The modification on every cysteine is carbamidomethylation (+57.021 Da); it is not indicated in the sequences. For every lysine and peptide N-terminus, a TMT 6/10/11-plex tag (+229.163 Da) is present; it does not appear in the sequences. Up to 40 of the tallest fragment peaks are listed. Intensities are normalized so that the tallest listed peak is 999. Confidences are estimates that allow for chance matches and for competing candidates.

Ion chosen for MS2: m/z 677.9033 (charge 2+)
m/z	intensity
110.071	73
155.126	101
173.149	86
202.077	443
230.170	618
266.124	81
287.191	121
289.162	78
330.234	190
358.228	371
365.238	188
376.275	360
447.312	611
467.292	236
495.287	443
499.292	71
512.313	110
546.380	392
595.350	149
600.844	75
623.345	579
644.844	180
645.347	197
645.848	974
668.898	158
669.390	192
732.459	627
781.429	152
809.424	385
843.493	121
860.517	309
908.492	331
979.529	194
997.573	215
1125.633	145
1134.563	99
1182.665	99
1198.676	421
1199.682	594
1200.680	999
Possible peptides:
1. GAHQWVAK (confidence 99%)
PTMs: only the fixed ones
Molecular formula: C57[13C]8H101N15[15N]2O14
Calculated monoisotopic mass: 1353.7923 Da
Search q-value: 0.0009
Precursor neutral mass: 1353.792 Da
Cleavage: one end was not made by the enzyme
Fragment annotation:
732.459,y4
230.170,cleaved tag
447.312,y2
623.345,b4
495.287,b3
546.380,y3
809.424,b5
358.228,b2
376.275,y1
908.492,b6
860.517,y5
467.292,a3
997.573,y6
979.529,b7
669.390,p-17^2
330.234,a2
668.898,p-18^2
781.429,a5
595.350,a4
287.191,b1
843.493,y5-17
266.124,int HQ
110.071,H immonium
499.292,y6^2

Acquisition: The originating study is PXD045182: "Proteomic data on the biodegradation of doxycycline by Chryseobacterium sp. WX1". Species sampled: Chryseobacterium sp. P567. Sample conditions: strain: WX1; material: cells; time: 24 h; medium: doxycycline degradation medium. The enzyme used for digestion was trypsin. Instrument: Orbitrap Exploris 480 (fragmentation by HCD).